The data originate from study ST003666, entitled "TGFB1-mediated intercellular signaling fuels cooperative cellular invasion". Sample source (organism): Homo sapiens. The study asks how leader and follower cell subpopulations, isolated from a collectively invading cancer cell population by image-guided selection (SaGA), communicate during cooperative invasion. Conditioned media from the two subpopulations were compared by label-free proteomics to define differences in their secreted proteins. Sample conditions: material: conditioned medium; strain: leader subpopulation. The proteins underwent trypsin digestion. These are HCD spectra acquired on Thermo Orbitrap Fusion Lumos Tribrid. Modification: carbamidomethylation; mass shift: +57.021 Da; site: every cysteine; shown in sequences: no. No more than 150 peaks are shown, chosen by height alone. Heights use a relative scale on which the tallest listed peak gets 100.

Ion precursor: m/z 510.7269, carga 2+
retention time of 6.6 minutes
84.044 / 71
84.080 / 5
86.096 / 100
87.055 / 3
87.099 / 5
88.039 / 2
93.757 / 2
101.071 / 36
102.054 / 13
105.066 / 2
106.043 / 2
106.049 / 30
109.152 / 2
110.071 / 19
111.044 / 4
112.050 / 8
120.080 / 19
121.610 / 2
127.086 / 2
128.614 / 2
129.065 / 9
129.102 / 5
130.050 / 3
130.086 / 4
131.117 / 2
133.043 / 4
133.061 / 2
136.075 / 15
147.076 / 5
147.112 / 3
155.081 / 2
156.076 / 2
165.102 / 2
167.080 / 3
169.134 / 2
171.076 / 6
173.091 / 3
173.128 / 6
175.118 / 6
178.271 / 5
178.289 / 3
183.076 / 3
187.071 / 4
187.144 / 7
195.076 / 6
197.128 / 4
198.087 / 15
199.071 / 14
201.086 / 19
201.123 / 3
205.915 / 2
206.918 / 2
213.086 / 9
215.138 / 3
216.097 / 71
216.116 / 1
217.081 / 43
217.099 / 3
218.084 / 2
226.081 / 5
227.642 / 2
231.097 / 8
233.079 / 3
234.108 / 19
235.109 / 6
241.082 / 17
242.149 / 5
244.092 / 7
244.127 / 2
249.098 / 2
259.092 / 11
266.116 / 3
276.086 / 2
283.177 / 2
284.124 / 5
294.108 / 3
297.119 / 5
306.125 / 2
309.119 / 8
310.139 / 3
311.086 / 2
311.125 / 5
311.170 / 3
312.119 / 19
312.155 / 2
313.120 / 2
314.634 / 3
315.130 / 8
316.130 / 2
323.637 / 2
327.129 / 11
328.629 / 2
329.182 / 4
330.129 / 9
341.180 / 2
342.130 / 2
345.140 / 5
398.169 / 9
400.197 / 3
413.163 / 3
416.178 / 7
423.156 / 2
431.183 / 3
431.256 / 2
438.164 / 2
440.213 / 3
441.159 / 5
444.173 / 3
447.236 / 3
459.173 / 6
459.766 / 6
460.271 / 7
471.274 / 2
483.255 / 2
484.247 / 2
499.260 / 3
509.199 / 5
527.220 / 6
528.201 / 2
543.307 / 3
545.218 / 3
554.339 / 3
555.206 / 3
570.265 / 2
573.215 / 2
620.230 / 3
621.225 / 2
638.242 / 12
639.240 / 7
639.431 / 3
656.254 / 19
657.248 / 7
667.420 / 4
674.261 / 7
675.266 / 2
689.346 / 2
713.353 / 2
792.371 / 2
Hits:
1) EEAENTLQS, probability 99%
PTMs: none | Elemental formula: C40H65N11O20 | Calculated monoisotopic mass: 1019.4407 Da | Mass error: -1.5 ppm | Protein: Vimentin (VIM, P08670) | Position in protein: 197-205 | Protein's organism: Homo sapiens | Cleavage: one end was not made by the enzyme
Assigned peaks: 106.049 -> y1 | 234.108 -> y2 | 259.092 -> b2 | 330.129 -> b3 | 459.173 -> b4 | 573.215 -> b5 | 674.261 -> b6 | 88.039 -> y1-H2O | 216.097 -> y2-H2O | 217.081 -> y2-NH3 | 329.182 -> y3-H2O | 241.082 -> b2-H2O | 312.119 -> b3-H2O | 441.159 -> b4-H2O | 555.206 -> b5-H2O | 656.254 -> b6-H2O | 102.054 -> a1 | 231.097 -> a2 | 545.218 -> a5 | 173.091 -> EA-CO internal | 183.076 -> EA-H2O internal | 187.144 -> TL-CO internal | 197.128 -> TL-H2O internal | 201.086 -> EA internal | 215.138 -> TL internal | 226.081 -> EN-H2O internal | 242.149 -> LQ internal | 244.092 -> EN internal | 297.119 -> AEN-H2O internal | 315.130 -> AEN internal | 327.129 -> ENT-H2O internal | 345.140 -> ENT internal | 416.178 -> AENT internal | 444.173 -> EAEN internal | 84.044 -> immonium E-H2O | 86.096 -> immonium L/I | 87.055 -> immonium N | 101.071 -> immonium Q | 87.099 -> immonium L/I 13C | 217.099 -> y2-H2O 13C | 218.084 -> y2-NH3 13C | 235.109 -> y2 13C | 313.120 -> b3-H2O 13C | 316.130 -> AEN internal 13C | 675.266 -> b6 13C